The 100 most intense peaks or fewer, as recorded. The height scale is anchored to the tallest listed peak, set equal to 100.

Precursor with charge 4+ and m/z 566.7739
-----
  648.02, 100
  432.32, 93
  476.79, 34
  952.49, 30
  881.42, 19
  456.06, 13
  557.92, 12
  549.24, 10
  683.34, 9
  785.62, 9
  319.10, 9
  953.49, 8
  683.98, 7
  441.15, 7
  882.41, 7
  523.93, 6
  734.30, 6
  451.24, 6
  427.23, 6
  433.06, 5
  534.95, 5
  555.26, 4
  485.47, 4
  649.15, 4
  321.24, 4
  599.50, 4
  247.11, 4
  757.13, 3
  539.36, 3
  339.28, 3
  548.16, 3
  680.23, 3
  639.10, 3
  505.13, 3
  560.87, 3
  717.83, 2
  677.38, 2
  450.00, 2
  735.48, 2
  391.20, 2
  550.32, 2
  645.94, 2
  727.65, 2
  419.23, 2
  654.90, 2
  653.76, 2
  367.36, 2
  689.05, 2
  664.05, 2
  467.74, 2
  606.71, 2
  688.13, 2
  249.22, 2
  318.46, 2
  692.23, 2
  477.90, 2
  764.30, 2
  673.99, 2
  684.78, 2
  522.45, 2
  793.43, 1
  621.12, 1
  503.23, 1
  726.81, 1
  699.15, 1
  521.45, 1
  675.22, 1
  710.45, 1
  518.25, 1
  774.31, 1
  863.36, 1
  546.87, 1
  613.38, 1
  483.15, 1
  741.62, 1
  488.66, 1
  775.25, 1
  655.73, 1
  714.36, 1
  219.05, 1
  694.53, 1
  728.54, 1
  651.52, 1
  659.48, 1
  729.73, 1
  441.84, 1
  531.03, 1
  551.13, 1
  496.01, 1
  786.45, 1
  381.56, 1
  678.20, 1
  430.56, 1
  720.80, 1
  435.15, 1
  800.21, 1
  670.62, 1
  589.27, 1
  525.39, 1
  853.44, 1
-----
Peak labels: y12³⁺ = 432.32, y13³⁺ = 456.06, b9-H2O²⁺ = 476.79, b5-NH3 = 549.24, b5-NH3 iso1 = 550.32, y12²⁺ = 648.02, b6-H2O = 677.38, b6-H2O iso1 = 678.20, y13²⁺ = 683.34, b7-H2O = 734.30, b7-H2O iso1 = 735.48, y14²⁺ = 757.13, y15²⁺ = 785.62, b8-H2O or y8-NH3 = 881.42, y9-NH3 or b9-H2O = 952.49
Assignment: EAEHVEGFAPEVAWVTHGGNK (prob. 0.99)
Calculated mass: 2263.0658 Da; Intensity explained: 62%; Source protein: Proline--tRNA ligase 2 (proS2, Q18CD7); Residues: 85-105; Species: Clostridioides difficile; Precursor neutral mass: 2263.066 Da; Order not fixed by the main ion series: E1-E6, P10-K21

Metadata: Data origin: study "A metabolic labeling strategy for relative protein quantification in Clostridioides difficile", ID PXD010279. Taxonomy: Clostridioides difficile 630. The sample: strain: 630Δerm; material: cells; extract: cytosolic protein fraction; medium: brain heart infusion (BHI) complex medium; time: late exponential phase; internal standard: 15N-labelled cells grown on 15N-CDCM. Digestion: trypsin. Fragmentation: CID; instrument: LTQ Orbitrap Velos. Expect fragment mass errors of up to 0.5 m/z.